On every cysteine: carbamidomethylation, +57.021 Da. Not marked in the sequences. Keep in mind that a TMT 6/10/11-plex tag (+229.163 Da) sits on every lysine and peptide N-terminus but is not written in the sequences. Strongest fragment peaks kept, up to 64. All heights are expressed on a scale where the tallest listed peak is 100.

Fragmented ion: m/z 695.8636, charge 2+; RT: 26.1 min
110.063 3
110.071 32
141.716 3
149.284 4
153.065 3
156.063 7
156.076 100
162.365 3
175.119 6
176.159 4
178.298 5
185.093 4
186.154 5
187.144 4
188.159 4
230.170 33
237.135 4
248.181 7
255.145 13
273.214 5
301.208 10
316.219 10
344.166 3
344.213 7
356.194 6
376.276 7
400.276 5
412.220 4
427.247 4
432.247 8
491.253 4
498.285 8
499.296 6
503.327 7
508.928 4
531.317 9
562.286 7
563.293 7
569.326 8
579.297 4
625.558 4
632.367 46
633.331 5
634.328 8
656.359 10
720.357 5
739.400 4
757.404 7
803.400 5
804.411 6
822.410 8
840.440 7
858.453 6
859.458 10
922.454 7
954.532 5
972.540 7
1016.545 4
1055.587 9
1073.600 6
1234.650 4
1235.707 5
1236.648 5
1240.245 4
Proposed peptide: NM[+15.9949]AASTTITVH
How sure: firm, 99%
Alternatives: n/a
PTMs: oxidation on M2
Chemical formula: C55[13C]4H100N15[15N]O20S
Monoisotopic mass: 1389.7125 Da
Precursor mass error: +0.1 ppm
Matched intensity: 49%
From protein: CD166 antigen (Alcam, Q61490)
Residues: 320-330
Species: Mus musculus
Neutral mass: 1389.713 Da
Peptide ends: one end was not made by the enzyme
Residues the ladder does not order: none
Assigned peaks:
- Imm-H, 110.071
- y1, 156.076
- cleaved tag, 230.170
- y2-H2O, 237.135
- y2, 255.145
- a1, 316.219
- b1, 344.213
- y3, 356.194
- b2, 491.253
- b3-CH4SO, 498.285
- b3, 562.286
- b4-CH4SO, 569.326
- b4, 633.331
- b5-CH4SO, 656.359
- b5, 720.357
- b6-CH4SO, 757.404
- b6-H2O, 803.400
- b7-CH4SO, 858.453
- b7, 922.454

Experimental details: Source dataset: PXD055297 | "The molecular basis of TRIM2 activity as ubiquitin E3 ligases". Organisms in this study: Homo sapiens and Mus musculus. Sample conditions: method: TMT isobaric labelling, high pH reversed-phase fractionation, nanoLC-MS/MS DDA; fraction: fraction 10. Protease: trypsin. The fragments were produced by HCD.